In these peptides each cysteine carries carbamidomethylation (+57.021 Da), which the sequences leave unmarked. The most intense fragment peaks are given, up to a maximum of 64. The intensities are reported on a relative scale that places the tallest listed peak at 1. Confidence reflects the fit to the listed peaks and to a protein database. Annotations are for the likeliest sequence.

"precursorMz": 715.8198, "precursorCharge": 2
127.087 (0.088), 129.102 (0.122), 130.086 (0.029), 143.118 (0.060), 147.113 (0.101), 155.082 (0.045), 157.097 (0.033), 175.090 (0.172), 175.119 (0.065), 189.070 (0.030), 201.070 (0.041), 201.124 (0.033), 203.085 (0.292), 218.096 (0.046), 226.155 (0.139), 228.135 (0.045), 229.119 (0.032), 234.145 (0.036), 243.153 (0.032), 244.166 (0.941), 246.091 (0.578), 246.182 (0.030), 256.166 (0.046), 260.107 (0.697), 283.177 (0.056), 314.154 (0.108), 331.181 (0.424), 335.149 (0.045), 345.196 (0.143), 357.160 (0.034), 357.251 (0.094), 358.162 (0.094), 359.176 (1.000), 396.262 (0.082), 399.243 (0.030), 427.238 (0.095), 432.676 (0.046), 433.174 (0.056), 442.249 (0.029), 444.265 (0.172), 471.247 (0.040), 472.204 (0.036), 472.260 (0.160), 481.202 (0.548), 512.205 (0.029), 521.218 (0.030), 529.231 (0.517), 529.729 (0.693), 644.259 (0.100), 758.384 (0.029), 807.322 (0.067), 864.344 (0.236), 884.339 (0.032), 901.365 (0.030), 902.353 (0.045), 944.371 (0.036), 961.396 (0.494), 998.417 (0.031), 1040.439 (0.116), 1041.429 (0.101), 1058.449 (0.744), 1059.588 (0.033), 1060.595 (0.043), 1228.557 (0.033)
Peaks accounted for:
* 127.087 = int(PG-28)
* 155.082 = int(PG)
* 175.090 = a2
* 175.119 = y1
* 189.070 = int(MG)
* 203.085 = b2
* 260.107 = b3
* 335.149 = y2
* 432.676 = y7^2
* 433.174 = int(PGYD)
* 481.202 = y8^2
* 512.205 = y4-17
* 521.218 = y9-17^2
* 529.231 = y4
* 529.729 = y9^2
* 644.259 = y5
* 807.322 = y6
* 864.344 = y7
* 944.371 = y8-17
* 961.396 = y8
* 1040.439 = y9-18
* 1041.429 = y9-17
* 1058.449 = y9
* 1228.557 = y11
First choice: AMGLPPGYDGHCR, confident, 99%
Chemical formula: C60H91N19O18S2 | Theoretical neutral mass: 1429.6231 Da | Precursor error: +1.4 ppm | Neutral mass: 1429.625 Da

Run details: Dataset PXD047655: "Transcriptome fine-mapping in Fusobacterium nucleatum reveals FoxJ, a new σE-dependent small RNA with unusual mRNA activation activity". The sample material stems from Fusobacterium nucleatum subsp. nucleatum ATCC 23726. Conditions of this sample: strain: ATCC 23726; material: cells; genome: NZ_CP028109.1. The protease here was trypsin. Data were collected with HCD fragmentation on Orbitrap Fusion.